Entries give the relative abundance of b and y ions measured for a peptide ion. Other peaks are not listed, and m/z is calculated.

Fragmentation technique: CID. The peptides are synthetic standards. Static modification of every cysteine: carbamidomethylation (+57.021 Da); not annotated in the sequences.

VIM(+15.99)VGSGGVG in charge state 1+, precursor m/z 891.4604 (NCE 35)
360.195	2	b3
433.204	1	y6
459.264	3	b4
516.285	3	b5
532.273	7	y7
603.317	3	b6
660.339	5	b7
679.308	8	y8
717.360	13	b8
816.428	100	b9

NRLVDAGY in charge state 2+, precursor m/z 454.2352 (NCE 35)
182.081	44	y1
239.103	38	y2
242.156	12	b4++
271.151	10	b2
310.140	16	y3
363.698	5	b7++
384.235	11	b3
397.214	7	y7++
425.167	82	y4
483.304	100	b4
524.235	6	y5
598.331	25	b5
637.319	13	y6
669.368	51	b6
726.389	71	b7

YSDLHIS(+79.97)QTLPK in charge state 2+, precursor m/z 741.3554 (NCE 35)
244.166	94	y2
251.103	4	b2
357.250	22	y3
365.182	4	b6++
366.130	33	b3
377.181	3	y6++
433.723	8	y7++
458.297	20	y4
479.214	20	b4
502.252	12	y8++
512.710	9	b8++
558.794	29	y9++
563.234	10	b9++
586.356	17	y5
616.273	100	b5
619.776	26	b10++
659.824	36	y11++
668.303	14	b11++
729.357	69	b6
753.354	34	y6
866.438	21	y7
896.355	7	b7
1003.497	35	y8
1024.414	12	b8
1116.581	6	y9
1125.461	11	b9
1231.608	2	y10
1238.545	81	b10
1335.598	4	b11